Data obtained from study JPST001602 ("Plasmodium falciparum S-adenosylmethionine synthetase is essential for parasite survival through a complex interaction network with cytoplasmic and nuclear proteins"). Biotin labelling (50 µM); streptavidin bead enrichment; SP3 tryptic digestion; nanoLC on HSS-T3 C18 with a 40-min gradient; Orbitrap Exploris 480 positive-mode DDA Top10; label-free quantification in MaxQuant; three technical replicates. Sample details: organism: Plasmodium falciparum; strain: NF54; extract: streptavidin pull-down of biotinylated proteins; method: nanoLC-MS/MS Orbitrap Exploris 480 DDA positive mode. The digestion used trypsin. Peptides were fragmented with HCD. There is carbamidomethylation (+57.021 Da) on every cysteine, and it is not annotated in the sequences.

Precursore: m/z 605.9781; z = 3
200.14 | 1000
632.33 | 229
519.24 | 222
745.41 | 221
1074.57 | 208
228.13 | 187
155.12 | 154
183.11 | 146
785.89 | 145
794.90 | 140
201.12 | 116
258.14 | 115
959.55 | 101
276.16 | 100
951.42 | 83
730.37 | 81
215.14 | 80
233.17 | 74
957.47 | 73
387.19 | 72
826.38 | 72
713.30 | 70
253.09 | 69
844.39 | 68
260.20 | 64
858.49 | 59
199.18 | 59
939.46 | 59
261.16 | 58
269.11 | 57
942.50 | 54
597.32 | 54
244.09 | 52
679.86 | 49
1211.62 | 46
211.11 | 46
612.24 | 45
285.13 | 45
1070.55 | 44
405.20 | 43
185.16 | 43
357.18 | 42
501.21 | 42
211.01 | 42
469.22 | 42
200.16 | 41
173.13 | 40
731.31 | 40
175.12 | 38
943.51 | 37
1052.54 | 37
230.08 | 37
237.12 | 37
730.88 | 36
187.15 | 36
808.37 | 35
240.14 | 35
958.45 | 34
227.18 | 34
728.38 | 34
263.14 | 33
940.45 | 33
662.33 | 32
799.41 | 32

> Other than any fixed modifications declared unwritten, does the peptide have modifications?
The answer is no.

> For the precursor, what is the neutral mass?
1814.912 Da, where the mass equals 3 times (m/z − 1.00728).

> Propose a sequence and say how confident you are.
- NIETFHDTILLNEEK, 99%

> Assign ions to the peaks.
187.15 [internal TI-CO], 199.18 [internal IL-CO], 200.14 [a2], 211.11 [b2-NH3], 215.14 [internal TI], 227.18 [internal IL], 228.13 [b2], 244.09 [internal NE], 253.09 [internal HD], 258.14 [y2-H2O], 276.16 [y2], 285.13 [internal FH], 357.18 [b3], 387.19 [y3-H2O], 405.20 [y3], 501.21 [internal TFHD], 519.24 [y4], 597.32 [y10-H2O(2+)], 632.33 [y5], 679.86 [y11(2+)], 728.38 [y6-NH3], 730.37 [y12(2+)], 745.41 [y6], 785.89 [y13-H2O(2+)], 794.90 [y13(2+)], 858.49 [y7], 959.55 [y8], 1074.57 [y9], 1211.62 [y10]